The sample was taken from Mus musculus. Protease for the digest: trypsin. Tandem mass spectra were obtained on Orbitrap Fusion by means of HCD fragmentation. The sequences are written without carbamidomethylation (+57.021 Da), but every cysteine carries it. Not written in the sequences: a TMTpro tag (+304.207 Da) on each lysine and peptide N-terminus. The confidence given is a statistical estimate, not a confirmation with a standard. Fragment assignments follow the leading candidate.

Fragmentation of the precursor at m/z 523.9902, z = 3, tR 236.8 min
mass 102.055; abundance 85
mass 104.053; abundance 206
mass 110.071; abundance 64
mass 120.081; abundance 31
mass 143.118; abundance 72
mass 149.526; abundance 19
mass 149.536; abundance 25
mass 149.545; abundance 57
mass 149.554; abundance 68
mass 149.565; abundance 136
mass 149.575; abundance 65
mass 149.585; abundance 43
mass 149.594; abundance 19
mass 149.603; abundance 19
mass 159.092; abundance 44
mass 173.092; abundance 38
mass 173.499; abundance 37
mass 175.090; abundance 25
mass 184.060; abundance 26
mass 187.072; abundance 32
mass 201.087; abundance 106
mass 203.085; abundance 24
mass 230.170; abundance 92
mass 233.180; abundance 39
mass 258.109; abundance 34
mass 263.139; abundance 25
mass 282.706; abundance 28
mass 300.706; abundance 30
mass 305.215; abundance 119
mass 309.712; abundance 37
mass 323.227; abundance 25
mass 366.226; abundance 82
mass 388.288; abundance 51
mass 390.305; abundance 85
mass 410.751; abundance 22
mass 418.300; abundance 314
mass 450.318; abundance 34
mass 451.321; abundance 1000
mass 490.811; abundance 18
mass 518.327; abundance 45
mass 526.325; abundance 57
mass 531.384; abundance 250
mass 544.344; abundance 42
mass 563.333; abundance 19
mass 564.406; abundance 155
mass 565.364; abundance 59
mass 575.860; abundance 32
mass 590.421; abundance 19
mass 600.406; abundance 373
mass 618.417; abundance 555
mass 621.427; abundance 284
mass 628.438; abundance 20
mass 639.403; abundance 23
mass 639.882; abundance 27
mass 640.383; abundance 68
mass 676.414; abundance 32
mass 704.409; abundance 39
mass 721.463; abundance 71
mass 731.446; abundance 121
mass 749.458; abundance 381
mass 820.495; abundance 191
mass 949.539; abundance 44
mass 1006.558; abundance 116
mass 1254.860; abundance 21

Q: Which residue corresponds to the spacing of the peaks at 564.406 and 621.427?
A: Spacing 57.021 -> glycine (G), residue mass 57.021.

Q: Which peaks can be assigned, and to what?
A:
451.321	y(1)
564.406	y(2)
282.706	y(2)++
621.427	y(3)
418.300	b(1)
531.384	b(2)
618.417	b(3)
749.458	b(4)
820.495	b(5)
949.539	b(6)
1006.558	b(7)
600.406	b(3)-H2O
731.446	b(4)-H2O
390.305	a(1)
590.421	a(3)
721.463	a(4)
173.092	int. AE-CO
175.090	int. MA-CO
187.072	int. EG
201.087	int. AE
203.085	int. MA
258.109	int. AEG
102.055	immonium E
104.053	immonium M
305.215	whole tag

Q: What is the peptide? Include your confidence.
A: ILSMAEGIK 99%

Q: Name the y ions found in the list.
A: y1, y2 and y3.